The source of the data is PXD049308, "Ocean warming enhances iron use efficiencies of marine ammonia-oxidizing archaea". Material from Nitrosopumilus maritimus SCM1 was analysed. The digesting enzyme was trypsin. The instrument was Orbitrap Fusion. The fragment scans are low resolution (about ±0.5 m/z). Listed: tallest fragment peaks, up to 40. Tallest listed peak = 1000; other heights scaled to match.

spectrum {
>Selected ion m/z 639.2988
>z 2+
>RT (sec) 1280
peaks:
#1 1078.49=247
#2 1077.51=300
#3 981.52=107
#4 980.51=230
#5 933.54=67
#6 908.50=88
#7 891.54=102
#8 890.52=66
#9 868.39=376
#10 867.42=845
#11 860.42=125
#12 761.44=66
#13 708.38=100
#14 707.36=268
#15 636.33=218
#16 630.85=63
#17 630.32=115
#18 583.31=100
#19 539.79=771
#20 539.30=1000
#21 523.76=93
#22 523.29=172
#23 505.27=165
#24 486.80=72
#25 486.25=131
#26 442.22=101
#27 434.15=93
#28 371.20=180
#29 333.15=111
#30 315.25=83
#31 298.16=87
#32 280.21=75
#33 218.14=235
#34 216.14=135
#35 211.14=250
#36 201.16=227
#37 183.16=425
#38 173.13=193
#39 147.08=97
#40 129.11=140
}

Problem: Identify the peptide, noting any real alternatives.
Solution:
* LSPLC[Carbamidomethyl]AMGDDAK - 99%

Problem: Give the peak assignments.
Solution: 147.08 (y1), 218.14 (y2), 333.15 (y3), 505.27 (y5), 636.33 (y6), 707.36 (y7), 867.42 (y8), 434.15 (y8^2+), 980.51 (y9), 1077.51 (y10), 539.30 (y10^2+), 201.16 (b2), 298.16 (b3), 129.11 (y1-H2O), 315.25 (y3-H2O), 183.16 (b2-H2O), 280.21 (b3-H2O), 173.13 (a2), 630.32 (parent-H2O^2+), 708.38 (y7 M+1), 868.39 (y8 M+1), 981.52 (y9 M+1), 1078.49 (y10 M+1)

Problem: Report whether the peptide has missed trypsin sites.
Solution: It has none.

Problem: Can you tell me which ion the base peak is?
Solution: m/z 539.30: y10^2+, the last 10 residues (PLCAMGDDAK), charge 2+.

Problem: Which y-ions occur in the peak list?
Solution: y1, y2, y3, y5, y6, y7, y8, y9 and y10.

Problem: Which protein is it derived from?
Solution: Uncharacterized protein (Nmar_1363, A9A2M0), residues 293 to 304.